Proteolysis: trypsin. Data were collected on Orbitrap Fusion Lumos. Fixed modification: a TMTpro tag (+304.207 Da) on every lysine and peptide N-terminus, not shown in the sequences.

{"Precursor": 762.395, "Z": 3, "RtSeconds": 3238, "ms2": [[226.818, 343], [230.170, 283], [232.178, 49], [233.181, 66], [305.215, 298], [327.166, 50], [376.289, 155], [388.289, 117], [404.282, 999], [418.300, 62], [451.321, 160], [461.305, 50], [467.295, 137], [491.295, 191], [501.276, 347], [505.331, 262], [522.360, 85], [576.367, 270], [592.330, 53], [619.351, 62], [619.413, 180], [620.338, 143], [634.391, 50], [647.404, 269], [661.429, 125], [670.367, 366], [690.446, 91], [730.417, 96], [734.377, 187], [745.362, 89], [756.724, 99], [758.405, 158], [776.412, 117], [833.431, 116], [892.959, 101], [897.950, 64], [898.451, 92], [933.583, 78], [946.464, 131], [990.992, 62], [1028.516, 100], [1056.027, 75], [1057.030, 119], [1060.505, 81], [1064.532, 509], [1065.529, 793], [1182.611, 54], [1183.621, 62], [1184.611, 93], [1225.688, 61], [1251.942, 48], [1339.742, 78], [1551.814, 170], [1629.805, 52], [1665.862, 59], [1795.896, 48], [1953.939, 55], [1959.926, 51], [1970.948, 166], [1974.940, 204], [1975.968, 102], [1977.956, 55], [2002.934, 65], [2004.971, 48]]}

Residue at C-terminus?
Arginine (R)

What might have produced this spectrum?
WENPDNYEKPQTR
Confidence: high

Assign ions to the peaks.
305.215 intact tag; 327.166 int PQT; 467.295 y5^2; 491.295 b1; 501.276 y4; 620.338 b2; 670.367 y8^2; 734.377 b3; 756.724 p-NH3^3; 776.412 y10^2; 833.431 y11^2; 892.959 b9^2; 897.950 y12^2; 898.451 y12^2 iso1; 933.583 y5; 946.464 b5; 1056.027 b12^2; 1060.505 b6; 1225.688 y7; 1339.742 y8; 1551.814 y10; 1665.862 y11

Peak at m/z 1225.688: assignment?
m/z 1225.688 is identified as y7, representing the last 7 residues (YEKPQTR), charge 1+.

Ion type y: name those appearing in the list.
y4, y5, y7, y8, y10, y11 and y12.